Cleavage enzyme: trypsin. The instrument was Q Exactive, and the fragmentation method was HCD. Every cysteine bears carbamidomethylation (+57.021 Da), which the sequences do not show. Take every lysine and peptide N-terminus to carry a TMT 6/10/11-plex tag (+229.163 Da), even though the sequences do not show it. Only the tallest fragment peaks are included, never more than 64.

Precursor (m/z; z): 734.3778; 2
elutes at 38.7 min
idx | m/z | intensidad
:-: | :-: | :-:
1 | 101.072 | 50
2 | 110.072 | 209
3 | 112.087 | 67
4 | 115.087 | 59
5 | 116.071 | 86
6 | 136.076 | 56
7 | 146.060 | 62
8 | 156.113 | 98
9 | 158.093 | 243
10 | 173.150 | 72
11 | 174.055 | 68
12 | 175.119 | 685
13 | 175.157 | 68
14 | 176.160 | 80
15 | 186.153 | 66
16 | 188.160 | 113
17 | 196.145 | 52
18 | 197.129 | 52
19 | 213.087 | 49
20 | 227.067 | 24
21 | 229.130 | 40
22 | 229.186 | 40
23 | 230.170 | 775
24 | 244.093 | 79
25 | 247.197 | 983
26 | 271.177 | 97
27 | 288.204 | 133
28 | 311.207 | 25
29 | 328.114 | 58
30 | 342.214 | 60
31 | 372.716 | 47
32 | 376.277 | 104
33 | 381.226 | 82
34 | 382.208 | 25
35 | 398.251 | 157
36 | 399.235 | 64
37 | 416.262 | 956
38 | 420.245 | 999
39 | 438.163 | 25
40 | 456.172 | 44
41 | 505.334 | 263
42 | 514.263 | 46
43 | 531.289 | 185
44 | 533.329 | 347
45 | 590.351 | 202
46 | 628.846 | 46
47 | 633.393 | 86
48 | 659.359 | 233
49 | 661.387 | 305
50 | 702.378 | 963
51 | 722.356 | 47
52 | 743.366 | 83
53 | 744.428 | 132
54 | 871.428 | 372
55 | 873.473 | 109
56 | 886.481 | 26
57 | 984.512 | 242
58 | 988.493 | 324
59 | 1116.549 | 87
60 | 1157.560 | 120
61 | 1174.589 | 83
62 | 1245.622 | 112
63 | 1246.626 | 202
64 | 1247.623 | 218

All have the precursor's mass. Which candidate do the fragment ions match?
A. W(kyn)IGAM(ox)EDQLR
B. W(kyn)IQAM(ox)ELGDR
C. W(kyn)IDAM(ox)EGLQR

Candidate A.

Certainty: 90%
Labelled peaks: 175.119 = y1; 288.204 = y2; 416.262 = y3; 531.289 = y4; 420.245 = b1; 533.329 = b2; 590.351 = b3; 661.387 = b4; 158.093 = y1-NH3; 271.177 = y2-NH3; 398.251 = y3-H2O; 399.235 = y3-NH3; 514.263 = y4-NH3; 743.366 = y6-CH4SO; 871.428 = y8-CH4SO; 984.512 = y9-CH4SO; 744.428 = b5-CH4SO; 873.473 = b6-CH4SO; 988.493 = b7-CH4SO; 1116.549 = b8-CH4SO; 505.334 = a2; 633.393 = a4; 702.378 = p-CH4SO++; 101.072 = imm Q; 112.087 = imm R-NH3; 230.170 = tag ion